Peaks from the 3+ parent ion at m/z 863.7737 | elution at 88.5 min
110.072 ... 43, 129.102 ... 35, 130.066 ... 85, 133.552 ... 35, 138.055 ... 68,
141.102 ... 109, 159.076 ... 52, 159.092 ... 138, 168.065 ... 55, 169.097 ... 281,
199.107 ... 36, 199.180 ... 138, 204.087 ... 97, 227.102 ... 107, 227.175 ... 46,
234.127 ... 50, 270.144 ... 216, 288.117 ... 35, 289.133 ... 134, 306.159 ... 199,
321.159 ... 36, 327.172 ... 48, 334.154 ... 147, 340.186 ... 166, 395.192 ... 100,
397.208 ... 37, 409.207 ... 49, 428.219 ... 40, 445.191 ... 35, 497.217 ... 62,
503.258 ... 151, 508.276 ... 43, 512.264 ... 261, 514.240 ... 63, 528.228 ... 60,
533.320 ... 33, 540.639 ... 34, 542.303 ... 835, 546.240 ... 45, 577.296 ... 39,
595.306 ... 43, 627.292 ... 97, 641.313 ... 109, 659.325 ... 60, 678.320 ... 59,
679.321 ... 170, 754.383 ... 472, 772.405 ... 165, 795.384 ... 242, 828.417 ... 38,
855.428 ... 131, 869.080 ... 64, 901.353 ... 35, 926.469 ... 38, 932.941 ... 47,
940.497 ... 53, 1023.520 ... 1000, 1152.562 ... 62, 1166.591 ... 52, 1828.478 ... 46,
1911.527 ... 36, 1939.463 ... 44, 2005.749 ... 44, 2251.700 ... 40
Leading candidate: LLSDETLPAPELSAEPATPDPAAGAR
Certainty: 90%
Monoisotopic mass: 2588.2970 Da
Precursor error: +0.9 ppm
Intensity explained: 67%
Backbone bonds with an ion: 11 of 25
Protein: Alpha-1-B glycoprotein (A1BG, F6VJR6)
Location: 305-330
Protein's organism: Equus caballus
Precursor neutral mass: 2588.299 Da
Order taken from the database: S3-T6, P8-A9, P10-E11, L12-A14, P19-D20, P21-R26
Assigned peaks: int. PA-CO 141.102 | int. SA 159.076 | int. PA 169.097 | int. TP 199.107 | a2 199.180 | int. PE 227.102 | b2 227.175 | int. PAT 270.144 | int. SAE 288.117 | int. PEL 340.186 | int. PAPE 395.192 | y9 2+ 428.219 | int. LSDE 445.191 | y11-H2O 2+ 503.258 | int. PAPEL 508.276 | y11 2+ 512.264 | y6 542.303 | int. PAPELS 595.306 | int. PELSAE 627.292 | b6-H2O 641.313 | b6 659.325 | y8 754.383 | b7 772.405 | y9 855.428 | y10 926.469 | b9 940.497 | y11 1023.520 | y12 1152.562 | b11 1166.591

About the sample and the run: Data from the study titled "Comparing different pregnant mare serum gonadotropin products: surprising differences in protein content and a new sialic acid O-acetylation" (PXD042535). In terms of species, the sample is from Equus caballus. Recorded for this sample: material: pregnant mare serum gonadotropin product; product: company D. The digesting enzyme was trypsin. What were the spectra measured on? Q Exactive.